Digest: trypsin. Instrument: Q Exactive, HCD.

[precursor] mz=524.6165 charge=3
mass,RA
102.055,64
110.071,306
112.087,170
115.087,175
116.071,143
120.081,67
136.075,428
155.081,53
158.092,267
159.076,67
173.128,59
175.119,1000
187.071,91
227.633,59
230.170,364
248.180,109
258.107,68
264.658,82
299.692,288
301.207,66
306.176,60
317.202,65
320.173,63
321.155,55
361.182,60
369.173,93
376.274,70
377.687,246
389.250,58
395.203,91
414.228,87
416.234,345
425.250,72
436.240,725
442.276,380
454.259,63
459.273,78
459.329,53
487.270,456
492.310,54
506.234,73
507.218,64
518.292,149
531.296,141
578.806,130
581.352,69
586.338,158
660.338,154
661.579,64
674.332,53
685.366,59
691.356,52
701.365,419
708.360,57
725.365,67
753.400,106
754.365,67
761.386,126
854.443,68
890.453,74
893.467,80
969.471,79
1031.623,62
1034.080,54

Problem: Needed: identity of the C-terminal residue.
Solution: The residue is arginine (R).

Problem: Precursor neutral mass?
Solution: Take the m/z, subtract 1.00728, multiply what remains by 3, and you get 1570.828 Da.

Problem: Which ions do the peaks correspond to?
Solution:
175.12 → y1 +R
442.28 → y4 +PGL
299.69 → y5^2 +R
436.24 → y8^2 +TGD
578.81 → y11^2 +AVD
301.21 → b1 +(+229.16)-A
416.23 → b2 +D
487.27 → b3 +A
586.34 → b4 +V
701.37 → b5 +D
158.09 → y1-NH3
425.25 → y4-NH3
581.35 → y5-NH3
753.40 → y7-NH3
854.44 → y8-NH3
969.47 → y9-NH3
459.27 → a3
155.08 → int(PG)
159.08 → int(TG)
187.07 → int(DA)
112.09 → immonium R-NH3
230.17 → intact tag

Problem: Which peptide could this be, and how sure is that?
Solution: {"(+229.16)-ADAVDTGDRPGLR": "high, 99%"}

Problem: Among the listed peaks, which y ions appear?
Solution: y1, y4, y5, y8 and y11.